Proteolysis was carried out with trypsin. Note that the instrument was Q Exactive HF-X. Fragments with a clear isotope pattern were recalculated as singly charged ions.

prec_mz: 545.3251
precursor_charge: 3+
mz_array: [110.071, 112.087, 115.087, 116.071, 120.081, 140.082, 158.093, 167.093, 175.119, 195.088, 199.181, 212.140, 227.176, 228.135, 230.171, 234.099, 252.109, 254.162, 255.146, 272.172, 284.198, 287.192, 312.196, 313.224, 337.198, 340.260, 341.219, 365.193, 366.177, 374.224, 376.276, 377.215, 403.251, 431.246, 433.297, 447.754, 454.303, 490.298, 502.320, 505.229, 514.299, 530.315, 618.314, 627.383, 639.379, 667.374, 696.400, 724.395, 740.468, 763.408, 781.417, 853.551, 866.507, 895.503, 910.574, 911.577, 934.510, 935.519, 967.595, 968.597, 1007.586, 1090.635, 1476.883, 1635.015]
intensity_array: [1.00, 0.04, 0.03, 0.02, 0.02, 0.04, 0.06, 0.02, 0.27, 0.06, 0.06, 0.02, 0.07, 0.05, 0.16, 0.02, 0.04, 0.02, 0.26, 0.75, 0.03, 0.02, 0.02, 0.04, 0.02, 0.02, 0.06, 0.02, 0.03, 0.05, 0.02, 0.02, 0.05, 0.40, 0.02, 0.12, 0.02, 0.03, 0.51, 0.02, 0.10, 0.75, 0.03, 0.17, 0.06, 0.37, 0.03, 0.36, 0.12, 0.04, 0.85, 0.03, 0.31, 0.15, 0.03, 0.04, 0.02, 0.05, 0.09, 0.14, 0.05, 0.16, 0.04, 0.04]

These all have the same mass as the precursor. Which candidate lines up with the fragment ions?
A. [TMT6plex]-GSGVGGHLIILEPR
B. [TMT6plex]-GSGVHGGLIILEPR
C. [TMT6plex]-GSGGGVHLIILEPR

[TMT6plex]-GSGVHGGLIILEPR (B). Counting the matched b and y ions gives 13 for A, 17 for B and 12 for C.

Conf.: secure
Fragment ions: 175.119 y1; 272.172 y2; 514.299 y4; 627.383 y5; 740.468 y6; 853.551 y7; 910.574 y8; 967.595 y9; 287.192 b1; 374.224 b2; 431.246 b3; 530.315 b4; 667.374 b5; 724.395 b6; 781.417 b7; 447.754 b8++; 1007.586 b9; 158.093 y1-NH3; 254.162 y2-H2O; 255.146 y2-NH3; 763.408 b7-H2O; 403.251 a3; 502.320 a4; 639.379 a5; 696.400 a6; 167.093 int(HG-CO); 195.088 int(HG); 199.181 int(LI-CO); 227.176 int(LI); 228.135 int(GGL); 252.109 int(HGG); 284.198 int(GLI); 340.260 int(LII); 341.219 int(GGLI); 365.193 int(HGGL); 110.071 immonium H; 112.087 immonium R-NH3; 230.171 cleaved tag